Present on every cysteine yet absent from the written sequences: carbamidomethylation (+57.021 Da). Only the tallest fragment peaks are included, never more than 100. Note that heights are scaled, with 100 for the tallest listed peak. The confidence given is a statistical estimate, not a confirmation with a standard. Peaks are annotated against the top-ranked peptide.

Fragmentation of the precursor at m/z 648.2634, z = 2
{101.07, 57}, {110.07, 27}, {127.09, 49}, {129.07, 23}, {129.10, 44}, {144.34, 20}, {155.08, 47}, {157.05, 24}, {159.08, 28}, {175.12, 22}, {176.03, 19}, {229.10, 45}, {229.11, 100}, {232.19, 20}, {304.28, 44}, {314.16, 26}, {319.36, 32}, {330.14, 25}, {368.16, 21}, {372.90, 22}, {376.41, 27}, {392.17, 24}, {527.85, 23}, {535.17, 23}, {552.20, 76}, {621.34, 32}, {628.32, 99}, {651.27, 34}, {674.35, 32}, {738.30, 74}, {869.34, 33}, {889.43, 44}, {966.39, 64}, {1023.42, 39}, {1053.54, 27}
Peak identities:
159.08: b_2
330.14: b_4
392.17: y_3
535.17: y_4-NH3
552.20: y_4
651.27: y_5
738.30: y_6
869.34: y_7
966.39: y_8
1023.42: y_9
Ranked matches:
#1 TGNGPMSVCGRC - 0.90
Monoisotopic mass: 1294.5217 Da | Error: -7.3 ppm | Explained intensity: 31% | Bond coverage: 8 of 11 | Species: Homo sapiens | Neutral mass: 1294.512 Da | Stretches of unproven order: T1-G2, G10-C12

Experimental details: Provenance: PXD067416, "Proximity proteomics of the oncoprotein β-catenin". Taxon: Homo sapiens. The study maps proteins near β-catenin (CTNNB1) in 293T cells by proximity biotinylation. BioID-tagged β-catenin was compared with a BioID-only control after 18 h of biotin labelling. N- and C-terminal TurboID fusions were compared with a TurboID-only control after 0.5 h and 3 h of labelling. Sample conditions: strain: HEK293T; material: cells, streptavidin pull-down of biotinylated proteins; treatment: biotin; dose: 500 µM biotin; time: 3 h biotin labelling; medium: DMEM with 10% fetal bovine serum. The proteins were cleaved with trypsin. Recorded with HCD fragmentation (instrument: LTQ Orbitrap Velos).